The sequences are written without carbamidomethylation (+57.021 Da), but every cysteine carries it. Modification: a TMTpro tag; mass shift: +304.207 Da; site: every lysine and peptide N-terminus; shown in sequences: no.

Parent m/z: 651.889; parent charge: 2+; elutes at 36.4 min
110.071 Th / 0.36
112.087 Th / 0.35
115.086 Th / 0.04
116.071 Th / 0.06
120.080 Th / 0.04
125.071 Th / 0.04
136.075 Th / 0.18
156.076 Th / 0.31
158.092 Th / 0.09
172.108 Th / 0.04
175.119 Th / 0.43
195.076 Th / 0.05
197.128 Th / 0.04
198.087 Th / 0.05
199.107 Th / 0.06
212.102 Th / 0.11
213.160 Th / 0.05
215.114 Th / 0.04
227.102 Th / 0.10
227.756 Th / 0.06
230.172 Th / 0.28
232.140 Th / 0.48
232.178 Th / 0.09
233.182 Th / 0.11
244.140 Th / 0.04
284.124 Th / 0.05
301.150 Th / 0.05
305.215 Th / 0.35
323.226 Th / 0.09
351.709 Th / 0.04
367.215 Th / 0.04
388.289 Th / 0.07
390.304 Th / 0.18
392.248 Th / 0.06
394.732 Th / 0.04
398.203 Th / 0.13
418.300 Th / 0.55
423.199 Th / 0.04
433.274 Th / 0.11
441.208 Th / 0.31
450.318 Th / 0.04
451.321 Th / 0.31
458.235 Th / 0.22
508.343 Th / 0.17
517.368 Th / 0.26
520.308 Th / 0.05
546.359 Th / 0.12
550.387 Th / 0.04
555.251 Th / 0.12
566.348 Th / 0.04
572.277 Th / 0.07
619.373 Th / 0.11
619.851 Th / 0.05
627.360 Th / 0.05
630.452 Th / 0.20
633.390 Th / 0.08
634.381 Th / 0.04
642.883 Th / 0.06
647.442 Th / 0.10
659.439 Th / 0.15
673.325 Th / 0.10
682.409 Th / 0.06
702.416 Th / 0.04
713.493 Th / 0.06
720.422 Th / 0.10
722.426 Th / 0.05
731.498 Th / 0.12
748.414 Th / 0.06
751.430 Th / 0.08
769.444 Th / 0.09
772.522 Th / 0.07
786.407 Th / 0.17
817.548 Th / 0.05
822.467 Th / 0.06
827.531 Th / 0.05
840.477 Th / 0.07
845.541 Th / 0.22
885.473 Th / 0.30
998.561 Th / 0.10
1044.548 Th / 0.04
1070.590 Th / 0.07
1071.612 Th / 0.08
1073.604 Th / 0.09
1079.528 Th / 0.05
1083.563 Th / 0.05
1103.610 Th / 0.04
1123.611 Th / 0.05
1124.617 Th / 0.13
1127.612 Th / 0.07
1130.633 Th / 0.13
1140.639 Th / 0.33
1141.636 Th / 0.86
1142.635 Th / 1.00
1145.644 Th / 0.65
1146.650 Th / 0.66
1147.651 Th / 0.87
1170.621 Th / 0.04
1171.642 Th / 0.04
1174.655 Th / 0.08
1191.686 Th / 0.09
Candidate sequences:
1. LVLTNPEGR	0.99
Chemical formula: C51[13C]7H100N14[15N]2O17
Backbone bonds with an ion: 7 of 8
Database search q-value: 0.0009
Protein's organism: Homo sapiens
Observed mass: 1301.763 Da
Order not fixed by the main ion series: P6-E7
Identified fragments: 112.087 = imm. R-NH3, 158.092 = y1-NH3, 175.119 = y1, 215.114 = y2-NH3, 232.140 = y2, 284.124 = internal PEG, 305.215 = intact tag, 390.304 = a1, 418.300 = b1, 441.208 = y4-NH3, 458.235 = y4, 517.368 = b2, 555.251 = y5-NH3, 572.277 = y5, 630.452 = b3, 642.883 = precursor-H2O++, 673.325 = y6, 713.493 = b4-H2O, 731.498 = b4, 786.407 = y7, 817.548 = a5, 827.531 = b5-H2O, 845.541 = b5, 885.473 = y8

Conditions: The sample material stems from Homo sapiens. Recorded for this sample: material: cells. Proteolysis was carried out with trypsin. Note that fragmentation was by HCD.